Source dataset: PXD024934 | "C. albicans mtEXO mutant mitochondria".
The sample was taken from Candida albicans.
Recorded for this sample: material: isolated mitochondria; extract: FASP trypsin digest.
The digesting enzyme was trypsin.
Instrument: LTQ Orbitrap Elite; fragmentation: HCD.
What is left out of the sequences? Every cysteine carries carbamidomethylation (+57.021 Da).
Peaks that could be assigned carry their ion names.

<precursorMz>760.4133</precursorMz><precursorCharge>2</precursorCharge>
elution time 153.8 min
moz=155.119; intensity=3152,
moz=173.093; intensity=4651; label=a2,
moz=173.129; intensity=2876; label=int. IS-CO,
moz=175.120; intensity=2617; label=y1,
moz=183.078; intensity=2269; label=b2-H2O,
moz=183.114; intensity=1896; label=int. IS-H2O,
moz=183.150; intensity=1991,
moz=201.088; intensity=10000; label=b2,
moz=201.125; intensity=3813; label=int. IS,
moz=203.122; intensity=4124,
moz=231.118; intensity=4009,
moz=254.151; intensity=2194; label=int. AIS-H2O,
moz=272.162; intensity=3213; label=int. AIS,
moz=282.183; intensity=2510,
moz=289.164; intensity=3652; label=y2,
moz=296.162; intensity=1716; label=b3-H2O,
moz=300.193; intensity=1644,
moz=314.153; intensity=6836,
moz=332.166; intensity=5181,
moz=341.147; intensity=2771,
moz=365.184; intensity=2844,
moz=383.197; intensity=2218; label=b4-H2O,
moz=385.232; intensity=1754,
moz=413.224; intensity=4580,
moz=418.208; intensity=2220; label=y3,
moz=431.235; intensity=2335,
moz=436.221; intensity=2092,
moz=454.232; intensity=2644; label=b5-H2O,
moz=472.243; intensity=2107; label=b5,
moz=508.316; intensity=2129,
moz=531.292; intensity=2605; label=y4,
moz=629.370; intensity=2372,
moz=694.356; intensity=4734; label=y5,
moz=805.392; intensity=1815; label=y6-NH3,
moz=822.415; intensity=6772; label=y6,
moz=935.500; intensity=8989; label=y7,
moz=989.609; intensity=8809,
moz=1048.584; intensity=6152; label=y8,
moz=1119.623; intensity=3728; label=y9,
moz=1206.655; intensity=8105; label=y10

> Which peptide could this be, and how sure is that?
  EAISALLQYLENR, confident, 99%
Another precursor seems to contribute: VMTVVPIASIFITK (2+, m/z 759.96): b2 231.118, b3 332.166, b4 431.235, y4 508.316, y9 989.609